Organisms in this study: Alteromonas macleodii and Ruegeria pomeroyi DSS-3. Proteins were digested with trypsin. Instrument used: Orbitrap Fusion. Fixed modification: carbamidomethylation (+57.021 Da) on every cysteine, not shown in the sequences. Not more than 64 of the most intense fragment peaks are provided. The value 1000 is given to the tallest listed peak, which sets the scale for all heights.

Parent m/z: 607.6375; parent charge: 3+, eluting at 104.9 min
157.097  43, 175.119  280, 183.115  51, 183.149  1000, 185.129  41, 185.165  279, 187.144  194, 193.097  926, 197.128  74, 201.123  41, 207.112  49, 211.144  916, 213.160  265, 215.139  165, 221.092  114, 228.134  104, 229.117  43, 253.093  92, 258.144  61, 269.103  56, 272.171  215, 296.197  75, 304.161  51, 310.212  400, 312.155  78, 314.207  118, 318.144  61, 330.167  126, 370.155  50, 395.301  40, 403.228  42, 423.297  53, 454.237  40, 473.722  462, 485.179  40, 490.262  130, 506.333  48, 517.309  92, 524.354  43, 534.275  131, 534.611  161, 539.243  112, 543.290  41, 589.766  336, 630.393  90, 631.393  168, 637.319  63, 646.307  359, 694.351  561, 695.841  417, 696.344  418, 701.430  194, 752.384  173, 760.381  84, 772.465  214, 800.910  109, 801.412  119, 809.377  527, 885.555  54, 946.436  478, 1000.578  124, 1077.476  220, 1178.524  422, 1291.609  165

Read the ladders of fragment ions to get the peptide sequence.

The precursor ion at m/z 607.6375 carries charge 3+, so its neutral mass is 1819.891 Da.

With water plus a proton (19.018) as the starting point, the y ladder from the C-terminus reads:
y1 175.119: +156.101 = R
y2 304.161: +129.042 = E
y3 403.228: +99.067 = V
y4 490.262: +87.034 = S
y6 694.351: +204.089 = a gap that may be F + G (this step gives no order)
y7 809.377: +115.026 = D
y8 946.436: +137.059 = H
y9 1077.476: +131.040 = M
y10 1178.524: +101.048 = T
y11 1291.609: +113.085 = L/I
Final y -> MH+: 529.29 = a gap (residues unknown)

Reading from the N-terminal end, the b series starts at a proton (1.007):
b2 221.092: +220.085 = a gap that may be G + Y (this step gives no order)
b3 318.144: +97.052 = P

Joining the ladders at b 318.144 and y 1291.609: 212.15 = a gap that may be L/I + V (this step gives no order)

Combined: [220.085 Da]P[212.15 Da]LTMHD[204.089 Da]SVER. These steps give only the mass of each gap. Mass does not tell L from I, so L stands for either.

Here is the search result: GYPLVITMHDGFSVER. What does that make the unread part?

220.085 Da is GY, whose residues add up to 220.085.
212.15 Da is LV, whose residues add up to 212.152.
204.089 Da is GF, whose residues add up to 204.090.
Its calculated mass is 1819.893 Da, and the precursor gives 1819.891.

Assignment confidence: very high, 99%
Ion assignments: 175.119 [y1], 304.161 [y2], 403.228 [y3], 490.262 [y4], 694.351 [y6], 809.377 [y7], 946.436 [y8], 473.722 [y8(2+)], 1077.476 [y9], 539.243 [y9(2+)], 1178.524 [y10], 589.766 [y10(2+)], 1291.609 [y11], 646.307 [y11(2+)], 695.841 [y12(2+)], 752.384 [y13(2+)], 800.910 [y14(2+)], 534.275 [y14(3+)], 221.092 [b2], 318.144 [b3], 193.097 [a2], 183.149 [internal PL-CO], 185.165 [internal LV-CO], 187.144 [internal IT-CO], 197.128 [internal IT-H2O], 201.123 [internal VE-CO], 211.144 [internal PL], 213.160 [internal LV], 215.139 [internal IT], 229.117 [internal VE], 253.093 [internal HD], 296.197 [internal VIT-H2O], 310.212 [internal PLV], 314.207 [internal VIT], 370.155 [internal TMH], 423.297 [internal PLVI], 485.179 [internal TMHD], 534.611 [y14(3+) 13C], 696.344 [y12(2+) 13C], 801.412 [y14(2+) 13C]